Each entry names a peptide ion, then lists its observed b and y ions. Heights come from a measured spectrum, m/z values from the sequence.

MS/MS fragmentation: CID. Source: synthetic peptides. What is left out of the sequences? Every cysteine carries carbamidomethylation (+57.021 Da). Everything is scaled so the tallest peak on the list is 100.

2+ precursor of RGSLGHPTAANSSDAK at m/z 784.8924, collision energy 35
'333.177' '4' (y3) | '403.717' '1' (b8^2)
'414.246' '3' (b4) | '420.209' '4' (y4)
'439.236' '2' (b9^2) | '471.267' '9' (b5)
'474.754' '8' (b10^2) | '507.241' '9' (y5)
'531.776' '7' (b11^2) | '549.762' '1' (y11^2)
'575.292' '3' (b12^2) | '608.326' '95' (b6)
'618.808' '5' (b13^2) | '621.284' '14' (y6)
'676.321' '100' (b14^2) | '678.331' '3' (y14^2)
'692.321' '11' (y7) | '705.379' '6' (b7)
'706.842' '4' (y15^2) | '711.840' '48' (b15^2)
'763.358' '15' (y8) | '806.427' '4' (b8)
'864.406' '4' (y9) | '877.464' '14' (b9)
'948.501' '31' (b10) | '961.458' '59' (y10)
'1062.544' '18' (b11) | '1098.517' '5' (y11)
'1149.576' '3' (b12) | '1236.608' '6' (b13)
'1351.635' '48' (b14) | '1355.655' '1' (y14)
'1422.672' '9' (b15)

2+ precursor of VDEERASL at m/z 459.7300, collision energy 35
'132.102' '3' (y1) | '215.103' '48' (b2)
'219.134' '14' (y2) | '290.171' '3' (y3)
'344.145' '14' (b3) | '350.667' '1' (b6^2)
'352.682' '4' (y6^2) | '394.183' '28' (b7^2)
'410.196' '4' (y7^2) | '446.272' '17' (y4)
'473.188' '4' (b4) | '575.315' '27' (y5)
'629.289' '9' (b5) | '700.326' '20' (b6)
'704.357' '100' (y6) | '787.358' '31' (b7)
'819.384' '34' (y7)

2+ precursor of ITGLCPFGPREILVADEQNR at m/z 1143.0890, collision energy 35
'385.245' '1' (b4) | '417.220' '11' (y3)
'545.275' '2' (b5) | '546.263' '66' (y4)
'661.290' '4' (y5) | '720.384' '2' (y12^2)
'732.327' '9' (y6) | '748.894' '3' (y13^2)
'789.396' '1' (b7) | '822.429' '1' (y14^2)
'831.396' '7' (y7) | '870.461' '1' (b16^2)
'870.955' '15' (y15^2) | '934.982' '2' (b17^2)
'944.480' '10' (y8) | '950.970' '7' (y16^2)
'999.012' '2' (b18^2) | '1007.512' '2' (y17^2)
'1036.023' '3' (y18^2) | '1056.033' '2' (b19^2)
'1057.564' '12' (y9) | '1086.547' '3' (y19^2)
'1099.572' '8' (b10) | '1186.606' '7' (y10)
'1228.614' '9' (b11) | '1341.698' '6' (b12)
'1342.707' '3' (y11) | '1454.782' '8' (b13)
'1553.851' '13' (b14) | '1624.888' '7' (b15)
'1643.850' '1' (y14) | '1739.915' '100' (b16)
'1740.903' '52' (y15) | '1868.958' '13' (b17)

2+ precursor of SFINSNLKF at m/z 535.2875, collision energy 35
'166.086' '43' (y1) | '235.108' '45' (b2)
'294.181' '28' (y2) | '348.192' '18' (b3)
'407.265' '7' (y3) | '418.237' '34' (y7^2)
'452.748' '64' (b8^2) | '462.235' '18' (b4)
'491.771' '6' (y8^2) | '521.308' '12' (y4)
'549.267' '8' (b5) | '608.340' '26' (y5)
'663.310' '6' (b6) | '722.383' '62' (y6)
'776.394' '55' (b7) | '835.467' '77' (y7)
'904.489' '100' (b8)

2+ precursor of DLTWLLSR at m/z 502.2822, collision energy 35
'175.119' '9' (y1) | '229.118' '31' (b2)
'244.663' '2' (y4^2) | '262.151' '57' (y2)
'330.166' '36' (b3) | '337.703' '2' (y5^2)
'375.235' '59' (y3) | '388.227' '46' (y6^2)
'444.769' '5' (y7^2) | '488.319' '70' (y4)
'516.245' '9' (b4) | '629.329' '38' (b5)
'674.398' '73' (y5) | '742.413' '54' (b6)
'775.446' '100' (y6) | '829.445' '11' (b7)

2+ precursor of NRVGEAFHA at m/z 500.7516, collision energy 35
'227.114' '20' (y2) | '271.151' '4' (b2)
'370.220' '2' (b3) | '374.182' '8' (y3)
'427.241' '2' (b4) | '443.730' '2' (y8^2)
'445.219' '9' (y4) | '456.228' '100' (b8^2)
'556.284' '16' (b5) | '627.321' '13' (b6)
'631.283' '4' (y6) | '730.352' '5' (y7)
'774.389' '96' (b7)

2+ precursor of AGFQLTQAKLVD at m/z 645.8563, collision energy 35
'233.113' '7' (y2) | '276.134' '5' (b3)
'346.197' '3' (y3) | '404.193' '4' (b4)
'444.263' '2' (y8^2) | '473.261' '9' (b9^2)
'474.292' '10' (y4) | '508.293' '3' (y9^2)
'517.277' '12' (b5) | '529.803' '60' (b10^2)
'545.329' '11' (y5) | '579.338' '100' (b11^2)
'581.827' '9' (y10^2) | '610.338' '5' (y11^2)
'618.325' '18' (b6) | '673.388' '4' (y6)
'746.383' '10' (b7) | '774.436' '15' (y7)
'817.420' '11' (b8) | '887.520' '6' (y8)
'945.515' '16' (b9) | '1015.578' '9' (y9)
'1058.599' '51' (b10)